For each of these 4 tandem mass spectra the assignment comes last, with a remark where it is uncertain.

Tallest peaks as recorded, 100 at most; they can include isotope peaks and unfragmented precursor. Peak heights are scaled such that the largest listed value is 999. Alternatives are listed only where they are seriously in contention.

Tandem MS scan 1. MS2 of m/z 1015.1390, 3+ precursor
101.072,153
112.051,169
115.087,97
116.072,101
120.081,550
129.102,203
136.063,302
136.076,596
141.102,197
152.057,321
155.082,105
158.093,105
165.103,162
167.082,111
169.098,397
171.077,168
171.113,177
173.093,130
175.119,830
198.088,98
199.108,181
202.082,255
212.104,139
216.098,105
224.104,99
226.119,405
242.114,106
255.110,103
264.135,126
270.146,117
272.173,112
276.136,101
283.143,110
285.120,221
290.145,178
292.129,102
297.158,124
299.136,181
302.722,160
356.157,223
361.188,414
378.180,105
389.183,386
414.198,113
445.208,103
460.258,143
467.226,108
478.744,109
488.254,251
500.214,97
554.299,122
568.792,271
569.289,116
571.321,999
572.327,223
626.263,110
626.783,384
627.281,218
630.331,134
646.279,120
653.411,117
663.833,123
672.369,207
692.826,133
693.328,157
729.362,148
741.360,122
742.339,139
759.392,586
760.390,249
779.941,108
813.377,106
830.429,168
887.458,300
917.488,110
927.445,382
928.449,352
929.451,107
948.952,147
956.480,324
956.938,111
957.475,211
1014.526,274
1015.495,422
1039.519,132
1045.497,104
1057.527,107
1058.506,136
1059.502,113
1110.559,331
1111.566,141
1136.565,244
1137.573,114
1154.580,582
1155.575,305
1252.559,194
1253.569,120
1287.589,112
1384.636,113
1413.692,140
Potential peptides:
1. NSTAANSIASQPAGYVSTAPTS(ph)GASTPALDR (confidence 95%)
Chemical formula: C123H200N37O51P
Theoretical neutral mass: 3042.3932 Da
Observed mass: 3042.395 Da
Annotated peaks:
175.119: y1
290.145: y2
571.321: y5
672.369: y6
759.392: y7
830.429: y8
887.458: y9
1252.559: y12
626.783: y12^2+
202.082: b2
445.208: b5
646.279: b7
1045.497: b11
158.093: y1-17
554.299: y5-17
956.480: y10-98
478.744: y10-98^2+
1057.527: y11-98
1154.580: y12-98
663.833: y14-98^2+
1413.692: y15-98
285.120: b3-18
356.157: b4-18
741.360: b8-18
742.339: b8-17
813.377: b9-17
141.102: int. PA-28
155.082: int. TA-18
169.098: int. PA
171.113: int. PT-28
173.093: int. TA
198.088: int. SQ-18
199.108: int. PT
216.098: int. SQ
226.119: int. QP
270.146: int. TAP
292.129: int. AGY
297.158: int. QPA
389.183: int. PAGY
488.254: int. PAGYV
101.072: Imm-Q
136.076: Imm-Y
572.327: y5 13C
627.281: y12^2+ 13C
760.390: y7 13C
957.475: y10-98 13C
1155.575: y12-98 13C
1253.569: y12 13C

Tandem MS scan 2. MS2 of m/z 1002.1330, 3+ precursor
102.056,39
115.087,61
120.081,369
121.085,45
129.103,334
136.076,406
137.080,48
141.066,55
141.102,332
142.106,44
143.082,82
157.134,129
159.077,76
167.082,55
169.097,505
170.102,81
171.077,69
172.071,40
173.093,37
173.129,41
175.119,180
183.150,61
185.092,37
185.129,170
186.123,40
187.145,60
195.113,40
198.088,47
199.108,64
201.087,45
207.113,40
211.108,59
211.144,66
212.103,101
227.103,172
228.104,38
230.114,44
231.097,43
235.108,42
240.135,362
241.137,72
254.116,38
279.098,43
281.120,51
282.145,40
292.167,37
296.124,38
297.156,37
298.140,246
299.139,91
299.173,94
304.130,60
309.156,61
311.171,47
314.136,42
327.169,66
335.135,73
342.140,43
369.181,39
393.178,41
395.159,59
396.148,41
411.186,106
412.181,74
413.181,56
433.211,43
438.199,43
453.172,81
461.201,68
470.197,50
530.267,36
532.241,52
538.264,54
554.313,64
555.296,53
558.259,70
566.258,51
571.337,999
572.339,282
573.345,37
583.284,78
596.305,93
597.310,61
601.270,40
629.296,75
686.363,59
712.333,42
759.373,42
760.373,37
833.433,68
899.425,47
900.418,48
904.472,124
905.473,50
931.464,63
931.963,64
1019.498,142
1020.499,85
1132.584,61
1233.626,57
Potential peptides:
1. AGS(ph)TNGINGYKPPSEFATLDAFDPLWR (confidence 50%)
2. AGSTNGINGY(ph)KPPSEFATLDAFDPLWR (confidence 25%)
3. AGST(ph)NGINGYKPPSEFATLDAFDPLWR (confidence 20%)
Observed mass: 3003.377 Da
Annotated peaks (best match):
175.119: y1
571.337: y4
686.363: y5
833.433: y6
904.472: y7
1019.498: y8
1132.584: y9
1233.626: y10
931.464: y16^2+
554.313: y4-17
198.088: b3-98
299.139: b4-98
470.197: b6-98
583.284: b7-98
282.145: int. PPS
296.124: int. PSE-18
314.136: int. PSE
335.135: int. NGY
411.186: int. PPSE
461.201: int. PSEF
532.241: int. PSEFA
558.259: int. PPSEF
629.296: int. PPSEFA
102.056: Imm-E
120.081: Imm-F
136.076: Imm-Y
121.085: Imm-F 13C
137.080: Imm-Y 13C
572.339: y4 13C
573.345: y4 13C2
905.473: y7 13C
931.963: y16^2+ 13C
1020.499: y8 13C

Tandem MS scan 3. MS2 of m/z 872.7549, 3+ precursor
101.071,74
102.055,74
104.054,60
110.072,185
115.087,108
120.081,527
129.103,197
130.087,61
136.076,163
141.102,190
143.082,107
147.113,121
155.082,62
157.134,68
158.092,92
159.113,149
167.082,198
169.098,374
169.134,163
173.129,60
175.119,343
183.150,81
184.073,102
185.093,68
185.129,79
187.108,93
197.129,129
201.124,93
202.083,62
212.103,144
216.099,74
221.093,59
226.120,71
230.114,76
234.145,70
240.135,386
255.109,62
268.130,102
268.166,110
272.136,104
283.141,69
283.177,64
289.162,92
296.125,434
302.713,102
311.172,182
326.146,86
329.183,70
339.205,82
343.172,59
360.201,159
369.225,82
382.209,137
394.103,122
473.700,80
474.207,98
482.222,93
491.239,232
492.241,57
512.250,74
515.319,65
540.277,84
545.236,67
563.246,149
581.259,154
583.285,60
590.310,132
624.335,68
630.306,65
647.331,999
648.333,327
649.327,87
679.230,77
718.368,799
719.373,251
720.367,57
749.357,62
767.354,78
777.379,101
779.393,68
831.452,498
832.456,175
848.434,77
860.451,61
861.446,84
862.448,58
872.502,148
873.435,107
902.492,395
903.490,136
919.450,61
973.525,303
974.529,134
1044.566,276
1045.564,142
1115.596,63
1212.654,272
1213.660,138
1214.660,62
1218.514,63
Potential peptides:
1. SVPSEPSTPVAAS(ph)NPAAAAIAGVMANR (confidence 30%)
2. SVPSEPST(ph)PVAASNPAAAAIAGVMANR (confidence 25%)
3. SVPSEPS(ph)TPVAASNPAAAAIAGVMANR (confidence 20%)
4. SVPS(ph)EPSTPVAASNPAAAAIAGVMANR (confidence 10%)
Observed mass: 2615.243 Da
Annotated peaks (best match):
175.119: y1
289.162: y2
360.201: y3
491.239: y4
590.310: y5
647.331: y6
718.368: y7
831.452: y8
902.492: y9
973.525: y10
1044.566: y11
1115.596: y12
1212.654: y13
187.108: b2
158.092: y1-17
272.136: y2-17
343.172: y3-17
630.306: y6-17
169.098: b2-18
482.222: b5-18
767.354: b8-18
159.113: a2
115.087: int. AA-28
143.082: int. AA
157.134: int. AI-28
167.082: int. PS-18
169.134: int. VP-28
185.093: int. PS
185.129: int. AI
197.129: int. VP
212.103: int. NP
240.135: int. PAA
268.166: int. PVA
283.141: int. NPA
311.172: int. PAAA
339.205: int. PVAA
382.209: int. PAAAA
102.055: Imm-E
104.054: Imm-M
492.241: y4 13C
648.333: y6 13C
719.373: y7 13C
832.456: y8 13C
903.490: y9 13C
974.529: y10 13C
1045.564: y11 13C
1213.660: y13 13C
1214.660: y13 13C2

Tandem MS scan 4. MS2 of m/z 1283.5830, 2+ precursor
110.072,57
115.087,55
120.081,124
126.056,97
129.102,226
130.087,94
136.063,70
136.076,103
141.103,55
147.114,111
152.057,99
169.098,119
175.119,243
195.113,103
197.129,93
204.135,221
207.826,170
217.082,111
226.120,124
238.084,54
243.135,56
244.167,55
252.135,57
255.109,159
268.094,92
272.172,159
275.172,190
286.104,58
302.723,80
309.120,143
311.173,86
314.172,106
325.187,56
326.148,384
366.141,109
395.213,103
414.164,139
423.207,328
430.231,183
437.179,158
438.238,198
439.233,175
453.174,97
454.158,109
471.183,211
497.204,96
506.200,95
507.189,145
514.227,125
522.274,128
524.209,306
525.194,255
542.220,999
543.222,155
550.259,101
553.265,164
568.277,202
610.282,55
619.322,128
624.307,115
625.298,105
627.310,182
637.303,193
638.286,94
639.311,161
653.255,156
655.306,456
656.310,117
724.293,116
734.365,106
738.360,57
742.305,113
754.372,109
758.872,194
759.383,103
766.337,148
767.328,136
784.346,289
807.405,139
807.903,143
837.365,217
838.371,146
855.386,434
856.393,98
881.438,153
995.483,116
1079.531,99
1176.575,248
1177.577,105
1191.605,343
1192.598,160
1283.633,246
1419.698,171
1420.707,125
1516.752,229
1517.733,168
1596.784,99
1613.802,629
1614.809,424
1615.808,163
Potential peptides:
1. SES(ph)QGAIEAPPPMPVNGSLADYAGK (confidence 60%)
2. S(ph)ESQGAIEAPPPMPVNGSLADYAGK (confidence 40%)
Observed mass: 2565.151 Da
Annotated peaks (best match):
147.114: y1
204.135: y2
275.172: y3
438.238: y4
553.265: y5
624.307: y6
881.438: y9
995.483: y10
1191.605: y12
1419.698: y14
1516.752: y15
758.872: y15^2+
1613.802: y16
807.405: y16^2+
217.082: b2
129.102: y1-18
130.087: y1-17
1596.784: y16-17
286.104: b3-98
414.164: b4-98
471.183: b5-98
542.220: b6-98
655.306: b7-98
784.346: b8-98
855.386: b9-98
141.103: int. AP-28
169.098: int. AP
195.113: int. PP
197.129: int. PV
243.135: int. IE
311.173: int. PVN
314.172: int. AIE
423.207: int. PPPM
522.274: int. PPMPV
136.076: Imm-Y
543.222: b6-98 13C
656.310: b7-98 13C
807.903: y16^2+ 13C
856.393: b9-98 13C
1192.598: y12 13C
1420.707: y14 13C
1614.809: y16 13C
1615.808: y16 13C2

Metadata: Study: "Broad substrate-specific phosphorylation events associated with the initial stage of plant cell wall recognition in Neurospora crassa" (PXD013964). Species sampled: Neurospora crassa. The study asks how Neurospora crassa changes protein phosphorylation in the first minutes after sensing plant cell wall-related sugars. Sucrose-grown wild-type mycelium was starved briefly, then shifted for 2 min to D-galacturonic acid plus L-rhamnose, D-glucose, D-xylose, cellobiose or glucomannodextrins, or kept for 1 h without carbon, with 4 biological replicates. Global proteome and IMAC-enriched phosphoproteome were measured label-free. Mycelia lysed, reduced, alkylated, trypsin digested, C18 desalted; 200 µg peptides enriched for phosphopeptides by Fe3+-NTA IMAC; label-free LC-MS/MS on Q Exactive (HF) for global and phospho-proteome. Experimental condition: strain: FGSC 2489; genotype: wild type; medium: Vogel's salts, pre-grown on 2% sucrose; treatment: glucomannodextrins; dose: 2 mM; time: 2 minute; extract: IMAC phosphopeptide enrichment. Enzyme: trypsin.